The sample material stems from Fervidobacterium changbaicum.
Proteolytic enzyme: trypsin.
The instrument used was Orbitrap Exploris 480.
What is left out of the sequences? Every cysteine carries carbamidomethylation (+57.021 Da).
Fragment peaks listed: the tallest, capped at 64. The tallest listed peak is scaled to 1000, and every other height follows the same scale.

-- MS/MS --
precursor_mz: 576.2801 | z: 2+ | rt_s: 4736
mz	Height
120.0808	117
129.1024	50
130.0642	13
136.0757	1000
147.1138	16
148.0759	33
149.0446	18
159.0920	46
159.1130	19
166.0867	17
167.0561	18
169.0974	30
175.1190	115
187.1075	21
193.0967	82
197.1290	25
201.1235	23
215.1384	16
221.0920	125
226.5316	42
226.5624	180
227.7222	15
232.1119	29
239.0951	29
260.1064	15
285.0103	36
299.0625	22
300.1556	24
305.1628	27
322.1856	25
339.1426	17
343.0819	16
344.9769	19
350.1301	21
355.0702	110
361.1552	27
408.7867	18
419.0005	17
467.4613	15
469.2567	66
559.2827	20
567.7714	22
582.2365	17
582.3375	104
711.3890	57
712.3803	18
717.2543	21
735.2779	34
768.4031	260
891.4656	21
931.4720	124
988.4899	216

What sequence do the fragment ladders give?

Precursor: m/z 576.2801; charge: 2+; neutral mass: 1150.546 Da.

y-ion series, C-terminus onward, starting at 19.018 (water plus a proton):
y1 175.1190: +156.1012 = R
y2 322.1856: +147.0666 = F
y3 469.2567: +147.0711 = F
y4 582.3375: +113.0808 = L/I
y5 711.3890: +129.0515 = E
y6 768.4031: +57.0141 = G
y7 931.4720: +163.0689 = Y
y8 988.4899: +57.0179 = G
From the last y ion up to MH+: 163.06 = Y

The peptide matched here is YGYGEIFFR; its mass is calculated as 1150.545 Da. The steps do not tell L from I, so the letters chosen there are not shown by the ladders.

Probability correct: 99%
Fragment ions:
136.0757 imm Y
768.4031 y6
988.4899 y8
221.0920 b2
931.4720 y7
120.0808 imm F
175.1190 y1
582.3375 y4
193.0967 a2
469.2567 y3
711.3890 y5
305.1628 y2-NH3
322.1856 y2
300.1556 int. GEI
567.7714 precursor-NH3^2